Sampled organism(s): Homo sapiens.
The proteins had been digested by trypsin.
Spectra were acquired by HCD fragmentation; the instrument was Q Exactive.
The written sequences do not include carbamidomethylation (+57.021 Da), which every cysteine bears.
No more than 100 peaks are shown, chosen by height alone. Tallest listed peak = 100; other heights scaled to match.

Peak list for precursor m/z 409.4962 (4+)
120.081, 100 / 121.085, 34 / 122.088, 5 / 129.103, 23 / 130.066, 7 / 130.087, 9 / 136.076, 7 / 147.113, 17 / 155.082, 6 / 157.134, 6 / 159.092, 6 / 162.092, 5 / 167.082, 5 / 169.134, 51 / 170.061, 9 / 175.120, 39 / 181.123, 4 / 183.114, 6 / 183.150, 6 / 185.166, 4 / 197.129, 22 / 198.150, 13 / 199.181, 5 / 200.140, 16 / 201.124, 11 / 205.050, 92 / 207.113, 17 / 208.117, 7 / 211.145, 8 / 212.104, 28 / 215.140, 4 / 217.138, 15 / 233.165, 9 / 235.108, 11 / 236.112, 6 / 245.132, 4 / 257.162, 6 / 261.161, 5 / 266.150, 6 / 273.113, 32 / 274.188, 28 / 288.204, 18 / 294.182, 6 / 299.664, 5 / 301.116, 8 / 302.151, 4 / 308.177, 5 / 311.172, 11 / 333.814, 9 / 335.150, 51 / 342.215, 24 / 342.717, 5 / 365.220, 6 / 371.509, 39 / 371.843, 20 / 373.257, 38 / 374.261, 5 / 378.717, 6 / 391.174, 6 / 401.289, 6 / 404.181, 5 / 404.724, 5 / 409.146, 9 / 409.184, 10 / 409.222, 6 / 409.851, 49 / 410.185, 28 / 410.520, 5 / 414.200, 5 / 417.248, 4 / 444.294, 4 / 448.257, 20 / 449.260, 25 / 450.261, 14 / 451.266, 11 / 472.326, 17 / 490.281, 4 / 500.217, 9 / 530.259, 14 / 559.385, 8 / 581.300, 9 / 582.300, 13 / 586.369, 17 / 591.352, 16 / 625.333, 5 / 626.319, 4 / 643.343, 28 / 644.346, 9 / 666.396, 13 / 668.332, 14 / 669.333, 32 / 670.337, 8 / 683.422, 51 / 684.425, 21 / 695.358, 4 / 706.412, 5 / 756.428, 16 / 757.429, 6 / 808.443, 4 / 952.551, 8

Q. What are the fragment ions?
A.
175.120,y1+
274.188,y2+
373.257,y3+
472.326,y4+
586.369,y5+
683.422,y6+
342.215,y6++
530.259,b5+
643.343,b6+
756.428,b7+
378.717,b7++
952.551,b9+
257.162,y2-NH3+
666.396,y6-NH3+
625.333,b6-H2O+
626.319,b6-NH3+
294.182,PVP internal
301.116,DGQ internal
311.172,VPN internal
414.200,DGQI internal
342.717,y6++ iso1
374.261,y3+ iso1
644.346,b6+ iso1
684.425,y6+ iso1
757.429,b7+ iso1

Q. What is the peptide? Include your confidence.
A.
#1 TKDGQILPVPNVVVR (99%)

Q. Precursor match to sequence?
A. Error in ppm: +2.5 (calculated m/z 409.4952).

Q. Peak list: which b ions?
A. b5, b6, b7 and b9.

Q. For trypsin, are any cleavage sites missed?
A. The missed-cleavage count is 1, with no cut after K2.

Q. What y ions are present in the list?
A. y1, y2, y3, y4, y5 and y6.